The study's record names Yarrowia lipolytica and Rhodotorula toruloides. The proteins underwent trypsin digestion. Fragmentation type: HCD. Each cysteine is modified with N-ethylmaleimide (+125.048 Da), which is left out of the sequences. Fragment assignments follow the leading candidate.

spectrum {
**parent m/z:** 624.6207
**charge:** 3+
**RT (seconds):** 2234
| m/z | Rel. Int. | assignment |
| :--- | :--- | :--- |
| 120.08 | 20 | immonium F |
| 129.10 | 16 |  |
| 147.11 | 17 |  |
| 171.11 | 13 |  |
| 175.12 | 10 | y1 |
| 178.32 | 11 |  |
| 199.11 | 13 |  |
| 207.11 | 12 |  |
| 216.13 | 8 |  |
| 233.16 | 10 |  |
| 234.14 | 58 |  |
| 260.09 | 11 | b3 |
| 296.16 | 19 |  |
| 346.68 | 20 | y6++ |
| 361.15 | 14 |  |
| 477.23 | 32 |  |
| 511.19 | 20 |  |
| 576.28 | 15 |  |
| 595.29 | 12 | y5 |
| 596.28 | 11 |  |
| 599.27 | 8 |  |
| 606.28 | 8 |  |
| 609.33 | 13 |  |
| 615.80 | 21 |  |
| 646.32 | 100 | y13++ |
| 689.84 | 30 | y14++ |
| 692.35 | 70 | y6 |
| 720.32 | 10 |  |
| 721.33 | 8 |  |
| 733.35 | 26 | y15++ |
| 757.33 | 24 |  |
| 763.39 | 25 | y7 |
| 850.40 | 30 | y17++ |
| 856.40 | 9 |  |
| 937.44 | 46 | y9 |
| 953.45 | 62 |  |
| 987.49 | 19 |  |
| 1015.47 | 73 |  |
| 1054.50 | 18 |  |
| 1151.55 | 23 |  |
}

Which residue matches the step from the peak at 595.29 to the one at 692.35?
Difference 97.06, in line with proline (P) (residue mass 97.05).

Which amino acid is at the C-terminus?
Residue: arginine (R).

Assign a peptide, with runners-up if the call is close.
GDSFSSPGSISSAPPHADR (prob. 0.99)

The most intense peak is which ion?
The annotation at m/z 646.32 is y13++, which stands for the last 13 residues (PGSISSAPPHADR), charge 2+.

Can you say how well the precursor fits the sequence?
The mass error is -2.3 ppm, as the calculated m/z is 624.6221.

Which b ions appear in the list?
b3.

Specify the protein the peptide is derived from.
BY PROTMAP: gi|472582608|gb|EMS20286.1| bZIP transcription factor (AP-1) [Rhodosporidium toruloides NP11] gi|647399072|emb|CDR43478.1| RHTO0S08e02278g1_1 [Rhodosporidium toruloides] (FGENESH: predicted gene_5.348, A0A0K3CEF0, Rhodotorula toruloides), residues 138 to 156.